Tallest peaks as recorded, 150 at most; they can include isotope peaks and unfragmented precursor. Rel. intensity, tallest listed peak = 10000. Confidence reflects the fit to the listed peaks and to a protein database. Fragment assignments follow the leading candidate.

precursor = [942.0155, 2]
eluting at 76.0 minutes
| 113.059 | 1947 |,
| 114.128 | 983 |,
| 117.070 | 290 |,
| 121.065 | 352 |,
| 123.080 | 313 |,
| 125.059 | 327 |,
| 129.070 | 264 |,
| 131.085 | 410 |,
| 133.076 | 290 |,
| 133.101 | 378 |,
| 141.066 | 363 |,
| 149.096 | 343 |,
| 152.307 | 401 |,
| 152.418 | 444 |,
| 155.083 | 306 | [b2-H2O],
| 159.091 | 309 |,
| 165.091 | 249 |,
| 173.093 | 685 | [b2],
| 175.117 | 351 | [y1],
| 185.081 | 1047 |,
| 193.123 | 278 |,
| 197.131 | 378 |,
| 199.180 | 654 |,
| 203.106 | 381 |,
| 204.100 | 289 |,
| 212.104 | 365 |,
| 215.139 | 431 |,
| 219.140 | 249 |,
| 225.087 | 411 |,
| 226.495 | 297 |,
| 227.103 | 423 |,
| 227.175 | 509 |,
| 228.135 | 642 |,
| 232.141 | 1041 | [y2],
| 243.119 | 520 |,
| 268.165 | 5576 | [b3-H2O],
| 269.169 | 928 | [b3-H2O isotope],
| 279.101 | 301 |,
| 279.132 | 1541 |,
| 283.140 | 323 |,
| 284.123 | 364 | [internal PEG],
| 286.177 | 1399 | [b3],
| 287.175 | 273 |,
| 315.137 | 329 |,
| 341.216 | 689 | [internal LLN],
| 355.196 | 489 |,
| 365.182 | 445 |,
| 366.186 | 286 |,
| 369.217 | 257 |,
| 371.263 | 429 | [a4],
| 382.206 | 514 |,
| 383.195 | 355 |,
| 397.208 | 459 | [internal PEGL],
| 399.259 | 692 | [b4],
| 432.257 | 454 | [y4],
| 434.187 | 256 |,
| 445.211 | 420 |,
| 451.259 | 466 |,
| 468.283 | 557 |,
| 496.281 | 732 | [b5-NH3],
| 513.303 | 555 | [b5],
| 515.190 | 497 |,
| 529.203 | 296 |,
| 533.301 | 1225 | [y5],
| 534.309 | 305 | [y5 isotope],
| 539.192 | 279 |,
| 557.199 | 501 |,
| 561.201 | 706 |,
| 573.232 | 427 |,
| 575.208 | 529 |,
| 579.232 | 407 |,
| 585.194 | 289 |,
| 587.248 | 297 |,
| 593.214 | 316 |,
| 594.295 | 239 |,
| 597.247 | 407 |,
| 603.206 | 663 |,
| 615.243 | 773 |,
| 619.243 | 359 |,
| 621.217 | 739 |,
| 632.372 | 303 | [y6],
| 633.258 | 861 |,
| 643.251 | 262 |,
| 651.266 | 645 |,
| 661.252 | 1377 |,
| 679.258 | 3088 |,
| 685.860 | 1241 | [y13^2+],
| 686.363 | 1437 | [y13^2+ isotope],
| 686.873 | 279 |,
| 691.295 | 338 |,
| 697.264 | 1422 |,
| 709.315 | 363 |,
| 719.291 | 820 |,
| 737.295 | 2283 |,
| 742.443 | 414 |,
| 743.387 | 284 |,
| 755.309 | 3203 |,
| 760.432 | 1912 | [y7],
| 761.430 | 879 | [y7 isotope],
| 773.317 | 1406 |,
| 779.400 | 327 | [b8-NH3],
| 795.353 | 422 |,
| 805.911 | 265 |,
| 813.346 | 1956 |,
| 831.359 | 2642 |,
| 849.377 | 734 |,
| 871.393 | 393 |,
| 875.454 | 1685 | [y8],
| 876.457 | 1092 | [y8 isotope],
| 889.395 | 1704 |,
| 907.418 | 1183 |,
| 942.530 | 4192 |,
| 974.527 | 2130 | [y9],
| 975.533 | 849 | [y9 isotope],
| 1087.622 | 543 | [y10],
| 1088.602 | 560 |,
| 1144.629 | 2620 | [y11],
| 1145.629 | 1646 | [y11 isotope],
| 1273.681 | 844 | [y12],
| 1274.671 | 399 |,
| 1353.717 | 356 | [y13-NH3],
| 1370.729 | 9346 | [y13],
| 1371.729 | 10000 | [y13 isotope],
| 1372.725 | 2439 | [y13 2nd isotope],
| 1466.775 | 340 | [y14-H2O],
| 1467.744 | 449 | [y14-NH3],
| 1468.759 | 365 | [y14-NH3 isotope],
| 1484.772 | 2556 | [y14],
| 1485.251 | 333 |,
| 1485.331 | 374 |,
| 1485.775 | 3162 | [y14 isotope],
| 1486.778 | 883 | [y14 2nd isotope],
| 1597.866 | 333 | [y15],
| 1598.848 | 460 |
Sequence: ATLLNPEGLVDQVTSIGR - 99%
Modified residues: none; Error: +0.2 ppm; Intensity explained: 51%; Order not fixed by the main ion series: A1-T2, S15-I16

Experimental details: Sample species: Homo sapiens. Sample details: material: laser-microdissected kidney biopsy tissue (FFPE); clinical group: idiopathic nephrotic syndrome. Digestion was done with trypsin. The instrument in this experiment was Orbitrap Exploris 480; ions were fragmented by HCD.